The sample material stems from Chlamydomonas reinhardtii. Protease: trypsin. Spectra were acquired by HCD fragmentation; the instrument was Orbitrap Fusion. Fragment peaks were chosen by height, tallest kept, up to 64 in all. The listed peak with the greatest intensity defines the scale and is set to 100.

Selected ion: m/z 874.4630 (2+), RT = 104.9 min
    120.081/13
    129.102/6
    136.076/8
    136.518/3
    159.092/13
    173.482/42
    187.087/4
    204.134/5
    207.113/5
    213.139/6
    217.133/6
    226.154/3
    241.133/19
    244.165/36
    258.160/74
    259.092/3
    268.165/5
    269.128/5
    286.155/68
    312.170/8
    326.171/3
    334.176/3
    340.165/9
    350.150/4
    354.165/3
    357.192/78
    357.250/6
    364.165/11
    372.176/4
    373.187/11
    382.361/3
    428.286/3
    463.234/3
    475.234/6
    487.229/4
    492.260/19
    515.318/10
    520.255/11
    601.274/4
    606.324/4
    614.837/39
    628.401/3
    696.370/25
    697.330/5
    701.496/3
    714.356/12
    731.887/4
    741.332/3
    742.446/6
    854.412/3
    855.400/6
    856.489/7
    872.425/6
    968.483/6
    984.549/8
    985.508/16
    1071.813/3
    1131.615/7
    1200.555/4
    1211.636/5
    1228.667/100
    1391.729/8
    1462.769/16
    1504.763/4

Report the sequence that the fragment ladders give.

The precursor at m/z 874.4630, charge 2+, has a neutral mass of 1746.911 Da.

y series (read from the C-terminus; start 19.018, water plus a proton):
y2 244.165: +225.147 = a gap, perhaps K + P
y3 357.250: +113.085 = L/I
y4 428.286: +71.036 = A
y5 515.318: +87.032 = S
y6 628.401: +113.083 = L/I
y7 742.446: +114.045 = N
y8 856.489: +114.043 = N
y9 984.549: +128.060 = Q
y10 1131.615: +147.066 = F
y11 1228.667: +97.052 = P
y12 1391.729: +163.062 = Y
y13 1462.769: +71.040 = A
Subtract the last y ion from the whole peptide (MH+): 285.15 = a gap, perhaps E + R, or V + W

The b series is read from the N-terminus and starts from a proton (1.007):
b2 286.155: +285.148 = a gap, perhaps E + R, or V + W
b3 357.192: +71.037 = A
b4 520.255: +163.063 = Y
b? 1504.763: +984.508 = an unassigned stretch
MH+ minus water minus the last b ion: 225.15 = a gap, perhaps K + P

Combined: <gap 285.148>AYPFQNNLSAL<gap 225.147>. These steps give only the mass of each gap. Read L as L or I.

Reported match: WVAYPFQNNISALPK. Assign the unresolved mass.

The gap of 285.148 is WV, calculated 285.148.
The gap of 225.147 is PK, calculated 225.148.
Whole peptide: calculated 1746.909 Da, measured 1746.911.

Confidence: very high, 99%
Assigned peaks:
120.081	imm. F
129.102	y1-H2O
136.076	imm. Y
159.092	imm. W
226.154	y2-H2O
244.165	y2
258.160	a2
286.155	b2
334.176	int VAY
357.192	b3
357.250	y3
373.187	int PFQ
428.286	y4
487.229	int PFQN
492.260	a4
515.318	y5
520.255	b4
601.274	int PFQNN
606.324	y11-NH3^2
614.837	y11^2
628.401	y6
696.370	y12^2
714.356	int PFQNNI
731.887	y13^2
742.446	y7
856.489	y8
984.549	y9
1131.615	y10
1211.636	y11-NH3
1228.667	y11
1391.729	y12
1462.769	y13
1504.763	b13